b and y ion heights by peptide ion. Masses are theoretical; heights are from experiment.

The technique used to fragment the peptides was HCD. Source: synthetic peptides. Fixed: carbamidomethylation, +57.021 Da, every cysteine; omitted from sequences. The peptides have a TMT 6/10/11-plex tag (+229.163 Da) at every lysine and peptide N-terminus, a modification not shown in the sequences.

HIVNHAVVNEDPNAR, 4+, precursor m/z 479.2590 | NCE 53
175.1190; I=470 y1
229.1295; I=160 y4++
240.6602; I=30 b2++
246.1561; I=180 y2
277.4993; I=30 b5+++
290.1944; I=60 b3++
347.2159; I=220 b4++
360.1990; I=290 y3
367.2291; I=1000 b1
415.7454; I=500 b5++
451.2639; I=150 b6++
457.2518; I=810 y4
480.3132; I=550 b2
579.3816; I=360 b3
693.4245; I=810 b4
830.4835; I=10 b5

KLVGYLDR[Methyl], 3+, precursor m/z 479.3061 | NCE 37
189.1346; I=1000 y1
294.2177; I=270 b1++
304.1616; I=20 y2
350.7597; I=290 b2++
400.2939; I=190 b3++
417.2456; I=30 y3
428.8047; I=240 b4++
510.3363; I=320 b5++
566.8784; I=120 b6++
580.3090; I=40 y4
587.4281; I=40 b1
624.3918; I=560 b7++
637.3304; I=270 y5
700.5121; I=20 b2
736.3988; I=120 y6
849.4828; I=120 y7
856.6021; I=10 b4
1019.6653; I=10 b5

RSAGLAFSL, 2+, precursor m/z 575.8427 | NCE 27
132.1019; I=60 y1
219.1339; I=420 y2
357.7266; I=50 b5++
366.2024; I=80 y3
386.2713; I=30 b1
393.2452; I=180 b6++
437.2395; I=10 y4
466.7794; I=620 b7++
473.3033; I=20 b2
510.2954; I=1000 b8++
544.3405; I=10 b3
601.3619; I=10 b4
714.4460; I=50 b5
785.4831; I=140 b6
932.5515; I=160 b7
1019.5836; I=30 b8

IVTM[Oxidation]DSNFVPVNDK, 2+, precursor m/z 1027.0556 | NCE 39
343.2543; I=640 b1
376.2757; I=790 y1
442.3227; I=420 b2
491.3027; I=130 y2
543.3704; I=210 b3
605.3456; I=240 y3
690.4058; I=20 b4
704.4140; I=30 y4
801.4668; I=1000 y5
805.4327; I=40 b5
900.5352; I=90 y6
1006.5077; I=50 b7
1047.6036; I=30 y7
1153.5760; I=40 b8
1161.6465; I=30 y8
1248.6786; I=30 y9
1252.6445; I=20 b9
1363.7056; I=10 y10

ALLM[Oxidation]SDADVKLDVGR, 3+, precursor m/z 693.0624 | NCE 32
175.1190; I=167 y1
331.2088; I=1000 y3
508.3267; I=833 y7++
601.3588; I=833 y9++
873.9893; I=500 b12++

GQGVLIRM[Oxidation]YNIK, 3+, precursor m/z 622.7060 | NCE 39
287.1917; I=150 b1
376.2757; I=860 y1
415.2502; I=150 b2
472.2717; I=520 b3
477.3083; I=200 b7++
489.3598; I=230 y2
571.3401; I=1000 b4
603.4027; I=180 y3
684.4242; I=830 b5
766.4661; I=200 y4
797.5082; I=210 b6
1490.8351; I=310 b11

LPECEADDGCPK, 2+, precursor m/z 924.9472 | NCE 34
343.2543; I=1000 b1
376.2757; I=90 y1
440.3070; I=30 b2
473.3285; I=800 y2
569.3496; I=100 b3
633.3591; I=70 y3
690.3806; I=650 y4
729.3802; I=40 b4
753.8237; I=150 y11++
805.4075; I=260 y5
858.4229; I=90 b5
920.4345; I=100 y6
929.4600; I=30 b6
991.4716; I=130 y7
1044.4869; I=110 b7
1120.5142; I=40 y8
1159.5139; I=170 b8
1216.5353; I=20 b9
1280.5448; I=50 y9
1376.5660; I=50 b10
1506.6403; I=210 y11

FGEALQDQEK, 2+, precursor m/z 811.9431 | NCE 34
376.2757; I=500 y1
377.2386; I=500 b1
434.2601; I=125 b2
505.3183; I=250 y2
563.3027; I=625 b3
633.3769; I=1000 y3
634.3398; I=500 b4
747.4238; I=375 b5
748.4039; I=375 y4
875.4824; I=250 b6
876.4624; I=375 y5
989.5465; I=250 y6
990.5094; I=1000 b7
1060.5836; I=375 y7
1246.6477; I=375 y9
1247.6106; I=250 b9

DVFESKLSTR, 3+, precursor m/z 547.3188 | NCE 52
175.1190; I=620 y1
276.1666; I=100 y2
345.1971; I=1000 b1
363.1987; I=90 y3
417.2740; I=40 y5++
444.2656; I=440 b2
460.7899; I=20 y6++
476.2827; I=70 y4
582.8369; I=40 b6++
591.3340; I=190 b3
648.3797; I=10 y9++
720.3766; I=140 b4
807.4086; I=50 b5
1049.6152; I=10 y7
1196.6836; I=10 y8

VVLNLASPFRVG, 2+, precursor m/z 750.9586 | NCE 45
175.1077; I=30 y2
329.2386; I=1000 b1
331.2088; I=70 y3
428.3070; I=610 b2
478.2773; I=20 y4
541.3911; I=330 b3
575.3300; I=180 y5
655.4340; I=640 b4
662.3621; I=90 y6
663.9084; I=10 b10++
733.3992; I=90 y7
768.5181; I=210 b5
839.5552; I=130 b6
846.4832; I=50 y8
926.5872; I=60 b7
960.5261; I=80 y9
1073.6102; I=100 y10
1170.7084; I=10 b9
1172.6786; I=110 y11

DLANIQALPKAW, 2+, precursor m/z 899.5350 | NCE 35
345.1971; I=400 b1
458.2812; I=260 b2
529.3184; I=280 b3
633.3922; I=40 y3
643.3613; I=460 b4
730.4449; I=1000 y4
756.4453; I=260 b5
761.9715; I=270 b10++
797.4901; I=190 b11++
843.5290; I=160 y5
884.5039; I=250 b6
914.5661; I=130 y6
955.5410; I=300 b7
1042.6246; I=110 y7
1068.6251; I=280 b8
1155.7087; I=40 y8
1165.6779; I=10 b9
1269.7517; I=40 y9
1340.7888; I=30 y10
1453.8728; I=20 y11